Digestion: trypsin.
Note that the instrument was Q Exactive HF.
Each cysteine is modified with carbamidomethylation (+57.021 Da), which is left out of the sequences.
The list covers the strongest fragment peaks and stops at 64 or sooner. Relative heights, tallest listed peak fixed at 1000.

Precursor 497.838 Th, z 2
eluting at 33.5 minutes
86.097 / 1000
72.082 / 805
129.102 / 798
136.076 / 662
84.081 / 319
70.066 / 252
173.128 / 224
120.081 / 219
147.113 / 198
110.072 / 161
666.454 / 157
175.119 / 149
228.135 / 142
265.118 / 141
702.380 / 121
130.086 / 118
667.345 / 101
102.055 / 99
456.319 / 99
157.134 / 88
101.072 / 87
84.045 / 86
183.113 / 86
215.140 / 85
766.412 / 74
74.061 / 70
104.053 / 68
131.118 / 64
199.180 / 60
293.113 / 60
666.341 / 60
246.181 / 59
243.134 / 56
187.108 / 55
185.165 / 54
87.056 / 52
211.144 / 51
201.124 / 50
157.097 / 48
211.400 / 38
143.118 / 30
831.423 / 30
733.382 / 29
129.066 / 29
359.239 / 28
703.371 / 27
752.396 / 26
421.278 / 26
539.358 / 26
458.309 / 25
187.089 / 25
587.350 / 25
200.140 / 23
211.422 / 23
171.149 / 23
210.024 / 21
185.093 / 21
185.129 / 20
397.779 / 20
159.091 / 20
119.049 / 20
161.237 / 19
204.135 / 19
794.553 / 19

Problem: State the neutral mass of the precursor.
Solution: By the relation M = (m/z − 1.00728) × 2, M is 993.661 Da.

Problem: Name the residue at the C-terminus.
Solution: Lysine [K].

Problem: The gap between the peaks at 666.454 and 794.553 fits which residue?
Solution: A residue mass of 128.095, that of lysine (K), matches the observed gap of 128.099.

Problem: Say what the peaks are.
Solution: 70.066 (imm P); 72.082 (imm V); 84.081 (imm K-NH3); 86.097 (imm L/I); 129.102 (y1-H2O); 130.086 (y1-NH3); 147.113 (y1); 173.128 (a2); 183.113 (b2-H2O); 201.124 (b2); 211.144 (int(PL)); 246.181 (y2); 397.779 (y7^2); 456.319 (y4); 539.358 (b5); 666.454 (y6); 794.553 (y7)

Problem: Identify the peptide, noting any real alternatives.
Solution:
1. SIKPLPIVK, probability 95%

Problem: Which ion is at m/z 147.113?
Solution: It is y1 at m/z 147.113: the last residue (K), charge 1+.

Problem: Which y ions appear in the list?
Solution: y1, y2, y4, y6 and y7.

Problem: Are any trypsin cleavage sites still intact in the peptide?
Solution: None.

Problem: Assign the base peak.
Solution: That peak, m/z 86.097, is imm L/I: the immonium ion of leucine or isoleucine.